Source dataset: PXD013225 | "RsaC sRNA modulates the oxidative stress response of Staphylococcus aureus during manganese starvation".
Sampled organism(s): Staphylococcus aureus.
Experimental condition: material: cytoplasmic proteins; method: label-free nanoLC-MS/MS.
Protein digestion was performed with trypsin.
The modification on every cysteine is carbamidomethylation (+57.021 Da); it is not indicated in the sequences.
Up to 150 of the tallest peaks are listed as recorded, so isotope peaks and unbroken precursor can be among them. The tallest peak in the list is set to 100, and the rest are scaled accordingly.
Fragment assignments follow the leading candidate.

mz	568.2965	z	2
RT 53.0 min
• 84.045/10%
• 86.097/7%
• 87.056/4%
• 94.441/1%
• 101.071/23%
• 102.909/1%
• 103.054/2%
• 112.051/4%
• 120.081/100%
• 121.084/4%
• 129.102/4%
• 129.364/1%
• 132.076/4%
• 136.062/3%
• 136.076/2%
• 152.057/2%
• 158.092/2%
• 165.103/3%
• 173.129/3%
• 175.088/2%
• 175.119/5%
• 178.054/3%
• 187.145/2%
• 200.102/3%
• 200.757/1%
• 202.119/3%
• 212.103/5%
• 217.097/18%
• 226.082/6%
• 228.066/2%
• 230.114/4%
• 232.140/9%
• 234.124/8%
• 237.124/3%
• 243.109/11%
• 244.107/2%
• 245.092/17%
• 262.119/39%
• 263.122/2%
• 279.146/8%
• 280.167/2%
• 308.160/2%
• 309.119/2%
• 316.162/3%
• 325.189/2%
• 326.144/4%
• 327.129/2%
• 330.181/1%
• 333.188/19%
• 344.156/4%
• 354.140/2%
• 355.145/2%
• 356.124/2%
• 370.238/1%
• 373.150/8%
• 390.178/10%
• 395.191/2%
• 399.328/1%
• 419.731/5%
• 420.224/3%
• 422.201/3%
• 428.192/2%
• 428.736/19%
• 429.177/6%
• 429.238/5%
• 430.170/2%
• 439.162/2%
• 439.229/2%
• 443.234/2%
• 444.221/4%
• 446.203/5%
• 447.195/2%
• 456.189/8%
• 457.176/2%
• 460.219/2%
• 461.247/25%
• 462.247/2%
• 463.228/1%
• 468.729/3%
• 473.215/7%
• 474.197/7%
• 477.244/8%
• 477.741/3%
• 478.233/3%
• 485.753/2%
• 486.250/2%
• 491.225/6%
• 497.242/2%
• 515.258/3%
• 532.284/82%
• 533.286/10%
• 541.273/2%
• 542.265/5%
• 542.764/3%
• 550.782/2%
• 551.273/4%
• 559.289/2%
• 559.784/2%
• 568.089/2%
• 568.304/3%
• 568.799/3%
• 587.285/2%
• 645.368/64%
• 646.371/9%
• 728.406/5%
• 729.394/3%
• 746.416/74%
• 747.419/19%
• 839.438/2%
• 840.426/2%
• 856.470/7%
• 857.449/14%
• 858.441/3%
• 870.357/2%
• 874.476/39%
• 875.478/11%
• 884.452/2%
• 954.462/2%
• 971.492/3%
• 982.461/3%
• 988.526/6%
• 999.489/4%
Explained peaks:
| m/z | ion |
|---|---|
| 84.045 | imm Q-NH3 |
| 86.097 | imm L/I |
| 87.056 | imm N |
| 101.071 | imm Q |
| 120.081 | imm F |
| 121.084 | imm F isotope |
| 158.092 | y1-NH3 |
| 175.119 | y1 |
| 200.102 | internal-AQ |
| 202.119 | internal-QT-CO |
| 212.103 | internal-QT-H2O |
| 230.114 | internal-QT |
| 232.140 | y2 |
| 234.124 | a2 |
| 243.109 | internal-NQ |
| 244.107 | b2-H2O |
| 245.092 | b2-NH3 |
| 262.119 | b2 |
| 263.122 | b2 isotope |
| 316.162 | y3-NH3 |
| 326.144 | internal-NQT-H2O |
| 333.188 | y3 |
| 344.156 | internal-NQT |
| 373.150 | b3-NH3 |
| 390.178 | b3 |
| 428.736 | y8-H2O²⁺ |
| 429.238 | y8-H2O²⁺ isotope |
| 443.234 | y4-H2O |
| 444.221 | y4-NH3 |
| 461.247 | y4 |
| 462.247 | y4 isotope |
| 463.228 | a4 |
| 473.215 | b4-H2O |
| 474.197 | b4-NH3 |
| 485.753 | y9-H2O²⁺ |
| 486.250 | y9-H2O²⁺ isotope |
| 491.225 | b4 |
| 515.258 | y5-NH3 |
| 532.284 | y5 |
| 533.286 | y5 isotope |
| 559.289 | precursor-H2O²⁺ |
| 559.784 | precursor-NH3²⁺ |
| 587.285 | b5-NH3 |
| 645.368 | y6 |
| 646.371 | y6 isotope |
| 728.406 | y7-H2O |
| 729.394 | y7-NH3 |
| 746.416 | y7 |
| 747.419 | y7 isotope |
| 856.470 | y8-H2O |
| 857.449 | y8-NH3 |
| 874.476 | y8 |
| 875.478 | y8 isotope |
| 971.492 | y9-NH3 |
| 988.526 | y9 |
Best hit: FNQTLAQTGR
Certainty: 0.99
Runners-up: none in contention
PTMs: none
Formula: C48H78N16O16
Monoisotopic mass: 1134.5782 Da
Error: +0.2 ppm
Explained intensity: 79%
Backbone bonds with an ion: 9 of 9
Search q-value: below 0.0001
Residues whose order the peaks leave open: none